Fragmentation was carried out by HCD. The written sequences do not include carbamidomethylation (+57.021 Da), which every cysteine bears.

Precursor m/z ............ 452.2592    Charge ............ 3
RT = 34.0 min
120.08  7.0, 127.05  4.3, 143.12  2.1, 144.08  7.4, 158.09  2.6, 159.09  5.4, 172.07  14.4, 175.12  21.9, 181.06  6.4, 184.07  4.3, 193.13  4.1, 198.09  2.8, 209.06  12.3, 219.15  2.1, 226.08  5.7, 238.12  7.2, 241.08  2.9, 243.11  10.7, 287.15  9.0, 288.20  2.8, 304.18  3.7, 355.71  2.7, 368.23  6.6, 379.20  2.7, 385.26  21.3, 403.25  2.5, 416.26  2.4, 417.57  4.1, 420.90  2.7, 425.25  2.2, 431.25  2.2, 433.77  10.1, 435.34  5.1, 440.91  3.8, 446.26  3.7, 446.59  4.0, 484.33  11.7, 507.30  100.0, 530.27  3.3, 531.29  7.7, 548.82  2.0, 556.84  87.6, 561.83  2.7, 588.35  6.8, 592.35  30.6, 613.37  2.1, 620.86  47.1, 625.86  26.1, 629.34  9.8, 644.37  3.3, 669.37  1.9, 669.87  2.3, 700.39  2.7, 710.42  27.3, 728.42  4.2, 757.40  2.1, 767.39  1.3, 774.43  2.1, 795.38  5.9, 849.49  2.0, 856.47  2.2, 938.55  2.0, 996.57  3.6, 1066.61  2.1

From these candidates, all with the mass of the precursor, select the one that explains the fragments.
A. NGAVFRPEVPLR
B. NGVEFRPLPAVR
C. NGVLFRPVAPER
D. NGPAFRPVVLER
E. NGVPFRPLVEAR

Select A (NGAVFRPEVPLR).

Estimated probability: 99%
Ion assignments: 120.08 = F immonium | 144.08 = a2 | 158.09 = y1-17 | 172.07 = b2 | 175.12 = y1 | 193.13 = y3^2 | 226.08 = b3-17 | 243.11 = b3 | 288.20 = y2 | 304.18 = FR internal | 355.71 = y6^2 | 368.23 = y3-17 | 385.26 = y3 | 403.25 = VFR internal | 425.25 = y7-17^2 | 433.77 = y7^2 | 446.26 = p-18^3 | 446.59 = p-17^3 | 484.33 = y4 | 507.30 = y8^2 | 530.27 = FRPE internal | 556.84 = y9^2 | 592.35 = y10^2 | 613.37 = y5 | 620.86 = y11^2 | 710.42 = y6 | 849.49 = y7-17 | 996.57 = y8-17